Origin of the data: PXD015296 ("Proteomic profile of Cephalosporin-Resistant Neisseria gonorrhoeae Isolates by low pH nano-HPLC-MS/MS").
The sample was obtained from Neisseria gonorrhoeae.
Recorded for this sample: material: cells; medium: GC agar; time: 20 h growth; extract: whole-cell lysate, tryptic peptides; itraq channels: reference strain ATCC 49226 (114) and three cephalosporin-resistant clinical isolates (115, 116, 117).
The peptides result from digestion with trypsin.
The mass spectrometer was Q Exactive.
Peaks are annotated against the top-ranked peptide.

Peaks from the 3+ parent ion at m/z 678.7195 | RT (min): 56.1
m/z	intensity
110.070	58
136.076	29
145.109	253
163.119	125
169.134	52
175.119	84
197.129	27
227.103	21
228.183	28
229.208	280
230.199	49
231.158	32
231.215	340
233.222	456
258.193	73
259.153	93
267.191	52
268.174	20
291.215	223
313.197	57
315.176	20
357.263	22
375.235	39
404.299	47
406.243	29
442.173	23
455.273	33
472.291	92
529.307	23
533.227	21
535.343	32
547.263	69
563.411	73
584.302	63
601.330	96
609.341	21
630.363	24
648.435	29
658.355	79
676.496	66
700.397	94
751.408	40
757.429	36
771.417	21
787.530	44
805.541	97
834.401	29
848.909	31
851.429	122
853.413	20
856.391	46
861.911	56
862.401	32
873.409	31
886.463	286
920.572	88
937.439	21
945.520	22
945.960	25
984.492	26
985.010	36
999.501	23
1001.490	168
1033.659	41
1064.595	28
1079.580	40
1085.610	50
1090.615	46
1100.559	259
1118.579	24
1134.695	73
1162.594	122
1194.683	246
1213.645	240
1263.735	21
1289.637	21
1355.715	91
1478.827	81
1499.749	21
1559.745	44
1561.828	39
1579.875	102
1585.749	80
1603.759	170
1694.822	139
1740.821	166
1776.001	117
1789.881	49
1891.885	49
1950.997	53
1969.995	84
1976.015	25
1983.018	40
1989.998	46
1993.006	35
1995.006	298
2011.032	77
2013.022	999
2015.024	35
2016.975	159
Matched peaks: 145.109 -> cleaved tag; 291.215 -> y1; 1001.490 -> b9; 1776.001 -> y14; 1579.875 -> y12; 805.541 -> y4; 259.153 -> b1; 920.572 -> y5; 1478.827 -> y11; 563.411 -> y2; 1134.695 -> y7; 676.496 -> y3; 787.530 -> y4-H2O; 1033.659 -> y6; 455.273 -> b3; 231.158 -> a1; 771.417 -> b7; 1263.735 -> y8
What it could be:
#1 [iTRAQ4plex]-NPVTSGAETIDELK[iTRAQ4plex]K[iTRAQ4plex] (very strong, 99%)
Modifications: an iTRAQ 4-plex tag on the N-terminus, an iTRAQ 4-plex tag on K14 and an iTRAQ 4-plex tag on K15
Molecular formula: C80[13C]9H152N21[15N]3O29
Calculated monoisotopic mass: 2033.1370 Da
Mass error: -0.2 ppm
Intensity explained: 18%
Bonds covered: 11 of 14
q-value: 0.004
Measured neutral mass: 2033.137 Da
Order taken from the database: P2-V3, S5-A7